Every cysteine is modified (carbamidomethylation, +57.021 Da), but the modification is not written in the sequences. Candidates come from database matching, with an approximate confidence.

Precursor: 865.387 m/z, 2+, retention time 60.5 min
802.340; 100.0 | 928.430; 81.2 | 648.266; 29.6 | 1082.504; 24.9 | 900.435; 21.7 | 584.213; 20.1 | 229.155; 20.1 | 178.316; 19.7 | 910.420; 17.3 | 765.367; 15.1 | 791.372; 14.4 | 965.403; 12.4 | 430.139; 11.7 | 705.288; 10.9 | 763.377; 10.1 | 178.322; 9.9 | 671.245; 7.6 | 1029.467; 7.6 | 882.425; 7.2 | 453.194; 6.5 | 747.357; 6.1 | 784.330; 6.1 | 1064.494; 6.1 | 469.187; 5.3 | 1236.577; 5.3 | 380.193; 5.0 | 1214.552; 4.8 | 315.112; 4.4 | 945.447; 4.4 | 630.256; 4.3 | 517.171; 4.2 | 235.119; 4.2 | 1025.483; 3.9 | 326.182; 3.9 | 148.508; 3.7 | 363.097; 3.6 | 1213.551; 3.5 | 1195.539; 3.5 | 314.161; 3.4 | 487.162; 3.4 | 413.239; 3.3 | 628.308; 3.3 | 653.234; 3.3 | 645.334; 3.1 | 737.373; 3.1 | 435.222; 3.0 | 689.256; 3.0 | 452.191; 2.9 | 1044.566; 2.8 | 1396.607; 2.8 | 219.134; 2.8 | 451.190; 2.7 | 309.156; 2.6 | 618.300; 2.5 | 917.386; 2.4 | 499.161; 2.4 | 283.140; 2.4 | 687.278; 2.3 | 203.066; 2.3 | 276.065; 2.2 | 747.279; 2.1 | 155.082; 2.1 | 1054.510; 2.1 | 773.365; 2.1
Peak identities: {"y2": 219.134, "y6": 648.266, "y7": 705.288, "y8": 802.340, "y9": 965.403, "b2": 235.119, "b6": 618.300, "b7": 765.367, "b8": 928.430, "b9": 1025.483, "b10": 1082.504, "b12": 1236.577, "b13": 1396.607, "y6-H2O": 630.256, "y7-H2O": 687.278, "y8-H2O": 784.330, "b3-H2O": 314.161, "b7-H2O": 747.357, "b8-H2O": 910.420, "b10-H2O": 1064.494, "a7": 737.373, "a8": 900.435, "a10": 1054.510, "int(PG)": 155.082, "int(DS)": 203.066, "int(CD)": 276.065, "int(PGQ)": 283.140, "int(PGPG)": 309.156, "int(PGC)": 315.112, "int(CDS)": 363.097, "int(PPGQ)": 380.193, "int(PGCD)": 430.139, "int(PGPGC)": 469.187, "int(PGCDS)": 517.171, "int(PGPGCD)": 584.213, "int(PPGQTF)": 628.308}
Proposed sequence: HPPGQTFYPGPGCDSL, probability 99%
Modified residues: only the fixed ones
Formula: C77H108N20O24S
Theoretical neutral mass: 1728.7566 Da
Protein's organism: Homo sapiens
Precursor neutral mass: 1728.759 Da

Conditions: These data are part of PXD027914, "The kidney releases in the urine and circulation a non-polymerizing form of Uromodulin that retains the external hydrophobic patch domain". This sample is of Homo sapiens origin. Recorded for this sample: method: Orbitrap Fusion Lumos, chymotrypsin digest, EThcD. Peptides were produced with chymotrypsin as the protease. The experiment used HCD for fragmentation.